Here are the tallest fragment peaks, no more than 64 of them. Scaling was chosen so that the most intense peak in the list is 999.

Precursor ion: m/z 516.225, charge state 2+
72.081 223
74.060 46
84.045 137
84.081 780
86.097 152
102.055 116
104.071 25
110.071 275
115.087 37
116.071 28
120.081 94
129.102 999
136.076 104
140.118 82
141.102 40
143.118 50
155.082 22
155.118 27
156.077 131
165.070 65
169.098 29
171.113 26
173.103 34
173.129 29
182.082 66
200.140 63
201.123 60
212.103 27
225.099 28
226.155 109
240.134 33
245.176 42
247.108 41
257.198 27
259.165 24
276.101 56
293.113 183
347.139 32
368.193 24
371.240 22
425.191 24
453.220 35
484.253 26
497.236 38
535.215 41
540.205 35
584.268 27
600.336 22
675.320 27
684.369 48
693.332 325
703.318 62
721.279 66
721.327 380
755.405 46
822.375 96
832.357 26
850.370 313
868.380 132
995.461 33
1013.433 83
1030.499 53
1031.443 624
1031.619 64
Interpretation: [Gln->pyro-Glu]-QAKGESHEY, secure, 99%
Molecular formula: C44H62N12O17; Monoisotopic mass: 1030.4356 Da; Intensity explained: 53%; Precursor neutral mass: 1030.435 Da; Stretches of unproven order: Q1-A2
Annotation: 84.045 is a1; 84.081 is immonium K-NH3; 102.055 is immonium E; 110.071 is immonium H; 136.076 is immonium Y; 155.082 is a2; 182.082 is y1; 293.113 is y2-H2O; 368.193 is b4; 425.191 is y7²⁺; 497.236 is b5; 535.215 is y4; 584.268 is b6; 693.332 is a7; 703.318 is b7-H2O; 721.279 is y6; 721.327 is b7; 822.375 is a8; 832.357 is b8-H2O; 850.370 is b8; 1031.443 is parent

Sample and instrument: The study covers Homo sapiens and Human immunodeficiency virus 1. No enzymatic digestion preceded the measurement of these peptides. Instrument | Q Exactive HF.